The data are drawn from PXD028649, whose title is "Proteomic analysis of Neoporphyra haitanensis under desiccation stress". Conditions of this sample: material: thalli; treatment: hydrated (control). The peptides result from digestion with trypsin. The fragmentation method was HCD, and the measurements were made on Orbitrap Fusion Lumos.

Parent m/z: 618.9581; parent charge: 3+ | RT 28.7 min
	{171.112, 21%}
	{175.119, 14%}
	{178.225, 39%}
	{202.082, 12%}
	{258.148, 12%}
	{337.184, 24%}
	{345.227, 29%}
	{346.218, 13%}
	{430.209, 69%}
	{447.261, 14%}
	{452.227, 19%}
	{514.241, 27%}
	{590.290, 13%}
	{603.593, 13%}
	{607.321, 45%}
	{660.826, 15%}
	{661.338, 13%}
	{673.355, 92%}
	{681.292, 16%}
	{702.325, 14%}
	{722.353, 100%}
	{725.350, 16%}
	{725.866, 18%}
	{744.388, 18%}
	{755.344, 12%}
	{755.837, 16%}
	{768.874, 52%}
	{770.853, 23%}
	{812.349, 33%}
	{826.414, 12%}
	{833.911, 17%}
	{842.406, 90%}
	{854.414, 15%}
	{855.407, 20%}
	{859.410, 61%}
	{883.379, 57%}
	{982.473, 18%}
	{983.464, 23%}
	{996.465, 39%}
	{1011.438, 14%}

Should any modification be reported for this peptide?
No reportable modification.

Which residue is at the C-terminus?
Arginine (R)

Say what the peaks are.
175.119 [y1 +R], 345.227 [y3 +VA], 607.321 [y5 +FD], 722.353 [y6 +D], 859.410 [y7 +H], 430.209 [y7++], 702.325 [y12++], 770.853 [y13++ +H], 202.082 [b3 +SGG], 452.227 [b5 +LH], 681.292 [b7 +ND], 812.349 [b8 +M], 883.379 [b9 +A], 996.465 [b10 +I], 755.837 [b14++], 590.290 [y5-NH3], 171.112 [internal GL]

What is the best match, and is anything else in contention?
SGGLHNDMAIHDFDVAR (very strong, 99%)

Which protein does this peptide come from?
Uncharacterized protein (I4F81_006538, A0ACC3C123, Pyropia yezoensis), residues 191 to 207.

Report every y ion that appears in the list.
y1, y3, y5, y6, y7, y12 and y13.